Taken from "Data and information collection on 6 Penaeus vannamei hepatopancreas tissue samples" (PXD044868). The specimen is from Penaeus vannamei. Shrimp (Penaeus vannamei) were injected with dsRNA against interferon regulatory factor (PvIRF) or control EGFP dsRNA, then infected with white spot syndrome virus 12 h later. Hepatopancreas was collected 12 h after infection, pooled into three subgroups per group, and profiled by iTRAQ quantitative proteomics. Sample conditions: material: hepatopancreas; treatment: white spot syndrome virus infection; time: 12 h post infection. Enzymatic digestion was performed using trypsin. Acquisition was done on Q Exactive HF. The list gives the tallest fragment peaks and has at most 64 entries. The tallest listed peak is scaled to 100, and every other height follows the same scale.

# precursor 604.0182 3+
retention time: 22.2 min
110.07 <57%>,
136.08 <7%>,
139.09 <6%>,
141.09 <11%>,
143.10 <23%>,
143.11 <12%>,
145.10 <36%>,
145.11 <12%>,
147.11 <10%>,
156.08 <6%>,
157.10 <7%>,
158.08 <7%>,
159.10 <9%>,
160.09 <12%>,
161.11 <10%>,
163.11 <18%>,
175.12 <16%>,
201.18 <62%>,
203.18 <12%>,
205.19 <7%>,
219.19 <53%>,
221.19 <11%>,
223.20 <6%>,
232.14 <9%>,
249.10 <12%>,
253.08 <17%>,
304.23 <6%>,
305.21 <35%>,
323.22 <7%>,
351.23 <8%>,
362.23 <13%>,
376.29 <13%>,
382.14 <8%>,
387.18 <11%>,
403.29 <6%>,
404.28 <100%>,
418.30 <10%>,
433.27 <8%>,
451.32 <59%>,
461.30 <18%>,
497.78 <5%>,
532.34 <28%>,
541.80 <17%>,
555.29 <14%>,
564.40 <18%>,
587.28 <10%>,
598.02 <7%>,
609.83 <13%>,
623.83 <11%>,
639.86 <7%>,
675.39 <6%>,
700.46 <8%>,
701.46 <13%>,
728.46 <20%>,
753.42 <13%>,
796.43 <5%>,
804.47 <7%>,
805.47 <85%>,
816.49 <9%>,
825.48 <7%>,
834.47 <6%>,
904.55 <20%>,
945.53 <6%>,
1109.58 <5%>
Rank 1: (itraq8)-GVAPVHEDHLK(itraq8) [99%]
Molecular formula: C67[13C]14H132N22[15N]2O22
Theoretical neutral mass: 1809.0358 Da
Error: -1.7 ppm
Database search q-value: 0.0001
Cleavage: one end was not made by the enzyme
Peak assignments: 110.07 -> imm. H | 305.21 -> tag ion | 351.23 -> y3²⁺ | 362.23 -> b1 | 382.14 -> int(HED) | 433.27 -> b6²⁺ | 451.32 -> y1 | 461.30 -> b2 | 497.78 -> b7²⁺ | 532.34 -> b3 | 541.80 -> y6²⁺ | 555.29 -> b8²⁺ | 564.40 -> y2 | 598.02 -> prec-H2O³⁺ | 623.83 -> b9²⁺ | 639.86 -> y8²⁺ | 675.39 -> y9²⁺ | 700.46 -> a5 | 701.46 -> y3 | 728.46 -> b5 | 816.49 -> y4 | 945.53 -> y5 | 1109.58 -> b8